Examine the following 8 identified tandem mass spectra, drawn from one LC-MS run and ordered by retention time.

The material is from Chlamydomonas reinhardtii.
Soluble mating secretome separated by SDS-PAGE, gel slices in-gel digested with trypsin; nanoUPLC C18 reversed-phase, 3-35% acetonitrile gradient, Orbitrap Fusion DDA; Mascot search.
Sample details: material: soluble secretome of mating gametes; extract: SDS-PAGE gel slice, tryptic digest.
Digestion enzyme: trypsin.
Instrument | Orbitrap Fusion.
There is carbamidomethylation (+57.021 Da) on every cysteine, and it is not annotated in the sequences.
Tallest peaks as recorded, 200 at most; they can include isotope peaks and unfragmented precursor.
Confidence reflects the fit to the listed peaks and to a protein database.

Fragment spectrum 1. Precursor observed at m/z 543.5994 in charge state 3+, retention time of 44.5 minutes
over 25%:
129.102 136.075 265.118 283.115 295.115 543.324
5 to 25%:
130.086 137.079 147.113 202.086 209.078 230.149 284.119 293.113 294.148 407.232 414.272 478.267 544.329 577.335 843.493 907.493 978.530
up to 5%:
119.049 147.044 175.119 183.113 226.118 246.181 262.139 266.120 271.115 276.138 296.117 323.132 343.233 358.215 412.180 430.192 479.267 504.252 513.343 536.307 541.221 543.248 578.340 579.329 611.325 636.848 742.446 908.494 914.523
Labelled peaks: y1 +K (147.113); y2 +M(ox) (294.148); y3 +L (407.232); y4 +A (478.267); y5 +V (577.335); y8 +TTQ (907.493); y9 +A (978.530); y11^2 +DK (611.325); b2 +YE (293.113); b7^2 (412.180); y1-18 (129.102); y1-17 (130.086); y2-64 (230.149); y2-18 (276.138); y3-64 (343.233); y4-64 (414.272); y5-64 (513.343); y7-64 (742.446); y8-64 (843.493); y11-64^2 (579.329); a2 (265.118); int DDKA (430.192); Y immonium (136.075); Y immonium M+1 (137.079); a2 M+1 (266.120); y4 M+1 (479.267); y5 M+1 (578.340); y8 M+1 (908.494)
Sequence: YEDDKATTQVALM(ox)K
Estimated confidence: secure

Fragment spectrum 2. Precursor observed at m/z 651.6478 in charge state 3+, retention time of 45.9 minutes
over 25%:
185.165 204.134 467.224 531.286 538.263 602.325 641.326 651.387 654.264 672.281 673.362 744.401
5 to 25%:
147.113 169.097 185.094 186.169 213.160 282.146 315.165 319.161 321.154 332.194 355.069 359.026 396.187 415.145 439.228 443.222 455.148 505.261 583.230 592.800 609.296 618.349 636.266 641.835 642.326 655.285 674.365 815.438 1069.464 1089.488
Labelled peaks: y1 +K (147.113); y2 +G (204.134); y3 +Q (332.194); y5 +AQ (531.286); y6 +A (602.325); y7 +A (673.362); y8 +A (744.401); y9 +A (815.438); y14^2 (592.800); y15^2 +P (641.326); b7 (672.281); y3-17 (315.165); y4-17 (443.222); b4-18 (415.145); b6-18 (583.230); b7-18 (654.264); int PA (169.097); int PPS (282.146); int PPSGG (396.187); int PPSGGA (467.224); y7 M+1 (674.365)
Sequence: ETDSPAAPPSGGAAAAAAQQGK
Estimated confidence: probable

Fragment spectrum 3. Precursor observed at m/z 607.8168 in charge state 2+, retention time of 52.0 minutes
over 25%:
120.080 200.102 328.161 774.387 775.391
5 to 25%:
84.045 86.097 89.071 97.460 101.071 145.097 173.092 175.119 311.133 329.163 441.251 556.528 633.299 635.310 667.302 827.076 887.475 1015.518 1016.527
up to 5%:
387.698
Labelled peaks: y1 +R (175.119); y8 (774.387); y8^2 (387.698); y9 +L (887.475); y10 +Q (1015.518); b2 +AQ (200.102); b3 +Q (328.161); b4 +L (441.251); b3-17 (311.133); b7-17 (635.310); Q-17 immonium (84.045); L/I immonium (86.097); Q immonium (101.071); b3 M+1 (329.163); y8 M+1 (775.391); y10 M+1 (1016.527)
Sequence: AQQLPGGYGPAR
Estimated confidence: probable

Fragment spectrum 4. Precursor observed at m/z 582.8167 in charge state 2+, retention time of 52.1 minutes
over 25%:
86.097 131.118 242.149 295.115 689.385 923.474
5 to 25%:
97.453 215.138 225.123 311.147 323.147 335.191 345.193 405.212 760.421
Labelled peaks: y3 +STK (335.191); y7 (689.385); y7^2 (345.193); y8 +A (760.421); y9 +Y (923.474); b2 +LQ (242.149); b3 +Y (405.212); b2-17 (225.123); L/I immonium (86.097)
Sequence: LQYAPSAVSTK
Estimated confidence: probable

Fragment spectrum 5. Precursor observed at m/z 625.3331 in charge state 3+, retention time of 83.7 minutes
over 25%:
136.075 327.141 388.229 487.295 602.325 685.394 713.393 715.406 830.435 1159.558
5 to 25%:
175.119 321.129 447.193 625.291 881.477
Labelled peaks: y1 +R (175.119); y4 +AAA (388.229); y5 +V (487.295); y6 +D (602.325); y7 +L (715.406); y8 +D (830.435); b7 (713.393); b9 +PA (881.477); b11 +YD (1159.558); a7 (685.394); Y immonium (136.075)
Sequence: STTRPGLPAYDLDVAAAR
Estimated confidence: probable

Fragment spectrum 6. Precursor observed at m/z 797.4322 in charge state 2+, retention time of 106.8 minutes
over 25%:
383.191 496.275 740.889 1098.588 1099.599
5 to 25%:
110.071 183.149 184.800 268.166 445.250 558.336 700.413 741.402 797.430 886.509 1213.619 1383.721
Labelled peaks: y5 (445.250); y6 +L (558.336); y8 +AA (700.413); y10 +SV (886.509); y12 +PD (1098.588); y13 +D (1213.619); y15 +GL (1383.721); y16^2 +P (740.889); b3 +LPG (268.166); b5 +LD (496.275); a2 (183.149); p^2 (797.430); int PGLD (383.191); y12 M+1 (1099.599)
Sequence: LPGLDPDSVAALGAAAR
Estimated confidence: secure

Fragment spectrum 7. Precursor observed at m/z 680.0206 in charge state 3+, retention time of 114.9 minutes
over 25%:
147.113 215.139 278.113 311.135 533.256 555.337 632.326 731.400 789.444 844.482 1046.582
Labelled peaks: y1 +K (147.113); y5 (533.256); y6 +V (632.326); y7 +V (731.400); y8 +L (844.482); b3-18 (311.135); int YN (278.113)
Sequence: EAQLAQYNYILVVGEAEK
Estimated confidence: probable

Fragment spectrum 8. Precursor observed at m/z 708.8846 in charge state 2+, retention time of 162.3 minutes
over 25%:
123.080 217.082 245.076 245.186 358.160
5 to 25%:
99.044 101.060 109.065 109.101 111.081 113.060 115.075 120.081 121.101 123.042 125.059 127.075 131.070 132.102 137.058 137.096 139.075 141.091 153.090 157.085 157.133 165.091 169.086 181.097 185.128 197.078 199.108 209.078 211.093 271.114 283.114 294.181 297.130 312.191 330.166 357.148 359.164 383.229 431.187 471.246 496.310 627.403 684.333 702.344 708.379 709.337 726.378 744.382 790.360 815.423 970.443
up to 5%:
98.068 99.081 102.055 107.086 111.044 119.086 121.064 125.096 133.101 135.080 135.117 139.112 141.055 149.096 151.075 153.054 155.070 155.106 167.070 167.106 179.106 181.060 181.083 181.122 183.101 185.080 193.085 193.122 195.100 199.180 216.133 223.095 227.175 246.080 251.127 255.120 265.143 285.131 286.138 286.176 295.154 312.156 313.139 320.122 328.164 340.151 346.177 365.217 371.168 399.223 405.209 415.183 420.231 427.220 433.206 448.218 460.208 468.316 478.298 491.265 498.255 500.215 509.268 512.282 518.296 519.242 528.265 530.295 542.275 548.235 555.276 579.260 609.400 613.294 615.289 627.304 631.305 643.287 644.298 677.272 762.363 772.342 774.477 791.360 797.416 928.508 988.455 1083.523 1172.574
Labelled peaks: y1 +L (132.102); y2 +L (245.186); y6 (627.403); y7 +F (774.477); b2 +DE (245.076); b3 +L (358.160); b4 +L (471.246); b5 +G (528.265); b6 +D (643.287); b7 +F (790.360); b9 +PT (988.455); b11 +LA (1172.574); y2-18 (227.175); y6-18 (609.400); y9-18 (928.508); b3-18 (340.151); b7-18 (772.342); b9-18 (970.443); b10-18 (1083.523); a2 (217.082); a3 (330.166); a7 (762.363); int LGD (286.138); int TLA (286.176); int PTL-18 (294.181); int PTL (312.191); int GDF (320.122); int FPT-18 (328.164); int FPT (346.177); int PTLA (383.229); int LLGD (399.223); int LGDF (433.206); int PTLAL (496.310); E immonium (102.055); F immonium (120.081); b2 M+1 (246.080); b3 M+1 (359.164); b7 M+1 (791.360)
Sequence: DELLGDFPTLALL
Estimated confidence: secure